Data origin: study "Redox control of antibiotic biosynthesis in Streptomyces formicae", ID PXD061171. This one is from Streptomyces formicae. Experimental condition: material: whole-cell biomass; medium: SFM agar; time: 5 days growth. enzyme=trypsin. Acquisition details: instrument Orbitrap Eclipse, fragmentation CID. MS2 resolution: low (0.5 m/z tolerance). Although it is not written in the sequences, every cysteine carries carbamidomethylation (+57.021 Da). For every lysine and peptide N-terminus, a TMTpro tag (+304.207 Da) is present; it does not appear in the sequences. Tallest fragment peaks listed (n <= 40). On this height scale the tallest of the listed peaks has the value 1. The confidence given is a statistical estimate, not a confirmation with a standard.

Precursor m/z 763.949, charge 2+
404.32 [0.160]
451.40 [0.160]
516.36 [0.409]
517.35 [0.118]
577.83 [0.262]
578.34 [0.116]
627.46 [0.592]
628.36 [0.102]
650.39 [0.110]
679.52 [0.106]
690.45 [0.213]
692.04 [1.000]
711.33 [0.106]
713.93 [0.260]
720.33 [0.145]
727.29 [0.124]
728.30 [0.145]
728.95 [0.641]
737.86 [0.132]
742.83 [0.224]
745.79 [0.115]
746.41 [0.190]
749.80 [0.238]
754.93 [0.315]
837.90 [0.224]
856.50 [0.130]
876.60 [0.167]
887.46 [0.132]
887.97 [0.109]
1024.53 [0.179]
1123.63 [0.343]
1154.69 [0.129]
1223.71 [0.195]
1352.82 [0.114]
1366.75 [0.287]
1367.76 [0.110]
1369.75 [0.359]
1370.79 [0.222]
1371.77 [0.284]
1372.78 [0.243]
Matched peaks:
| m/z | ion |
|---|---|
| 404.32 | b1 |
| 650.39 | b3 |
| 746.41 | y6-18 |
| 754.93 | precursor-18^2 |
| 876.60 | b5 |
| 1024.53 | y8 |
| 1123.63 | y9 |
| 1223.71 | b8 |
| 1352.82 | b9 |
Suggested sequence: VVFLLFAEER (prob. 99%)
Mods: only the fixed ones | Monoisotopic mass: 1525.8829 Da | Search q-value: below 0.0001 | Species: Streptomyces formicae | Observed mass: 1525.883 Da | Order not shown by the fragments: F6-E8